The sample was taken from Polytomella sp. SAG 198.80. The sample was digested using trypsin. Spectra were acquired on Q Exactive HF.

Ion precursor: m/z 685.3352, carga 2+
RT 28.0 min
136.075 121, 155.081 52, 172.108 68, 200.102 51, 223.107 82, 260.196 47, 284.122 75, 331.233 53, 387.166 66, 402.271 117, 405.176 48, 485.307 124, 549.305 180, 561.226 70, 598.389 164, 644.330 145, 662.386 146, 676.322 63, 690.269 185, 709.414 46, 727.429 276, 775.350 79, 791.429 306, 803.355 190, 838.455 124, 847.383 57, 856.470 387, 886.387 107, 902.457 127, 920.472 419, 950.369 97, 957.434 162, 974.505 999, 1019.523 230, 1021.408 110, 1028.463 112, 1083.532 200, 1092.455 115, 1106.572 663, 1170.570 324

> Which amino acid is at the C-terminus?
K, that is, lysine.

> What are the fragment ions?
  260.196 y2
  331.233 y3
  402.271 y4
  549.305 y5
  662.386 y6
  791.429 y7
  920.472 y8
  1083.532 y9
  1170.570 y10
  200.102 b2
  485.307 y5-CH4SO
  598.389 y6-CH4SO
  727.429 y7-CH4SO
  856.470 y8-CH4SO
  902.457 y8-H2O
  1106.572 y10-CH4SO
  561.226 b5-H2O
  690.269 b6-H2O
  803.355 b7-H2O
  1092.455 b10-H2O
  172.108 a2
  676.322 p-H2O++
  136.075 immonium Y

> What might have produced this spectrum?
{"QASYEEIM(ox)AALK": "almost certain, 99%"}

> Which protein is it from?
Glyceraldehyde-3-phosphate dehydrogenase (PPAR00522_LOCUS9514, A0A7S0V1G1, Polytomella parva), residues 280 to 291 (shared; other genes: 1).

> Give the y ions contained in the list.
y2, y3, y4, y5, y6, y7, y8, y9 and y10.

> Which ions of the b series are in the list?
b2.